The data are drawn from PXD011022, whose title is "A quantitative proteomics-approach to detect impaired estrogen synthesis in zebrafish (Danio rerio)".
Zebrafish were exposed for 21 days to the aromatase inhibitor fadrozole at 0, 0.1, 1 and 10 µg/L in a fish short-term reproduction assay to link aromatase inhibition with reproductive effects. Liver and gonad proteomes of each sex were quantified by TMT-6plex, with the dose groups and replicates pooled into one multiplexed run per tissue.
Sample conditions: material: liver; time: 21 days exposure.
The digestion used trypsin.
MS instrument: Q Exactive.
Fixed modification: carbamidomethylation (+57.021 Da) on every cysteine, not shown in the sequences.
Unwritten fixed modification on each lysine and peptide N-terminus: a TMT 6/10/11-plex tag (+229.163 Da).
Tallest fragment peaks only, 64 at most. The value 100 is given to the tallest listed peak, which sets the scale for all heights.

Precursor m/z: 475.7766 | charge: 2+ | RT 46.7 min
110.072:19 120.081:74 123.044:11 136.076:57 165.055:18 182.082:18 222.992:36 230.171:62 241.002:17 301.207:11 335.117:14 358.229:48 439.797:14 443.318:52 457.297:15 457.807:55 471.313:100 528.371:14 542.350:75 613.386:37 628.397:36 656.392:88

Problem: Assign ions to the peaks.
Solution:
m/z 182.082: y1 +Y
m/z 301.207: b1 +A
m/z 358.229: b2 +G
m/z 471.313: b3 +I
m/z 542.350: b4 +A
m/z 656.392: b5 +N
m/z 443.318: a3
m/z 628.397: a5
m/z 136.076: Imm-Y
m/z 230.171: whole tag

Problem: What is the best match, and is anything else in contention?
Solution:
1. AGIANLY	99%

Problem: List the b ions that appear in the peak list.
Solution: b1, b2, b3, b4 and b5.

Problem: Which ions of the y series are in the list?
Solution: y1.

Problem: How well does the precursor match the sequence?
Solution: With a calculated m/z of 475.7791, the error comes to -5.2 ppm.

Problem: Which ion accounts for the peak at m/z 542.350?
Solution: It is b4 at m/z 542.350: the first 4 residues (AGIA), charge 1+.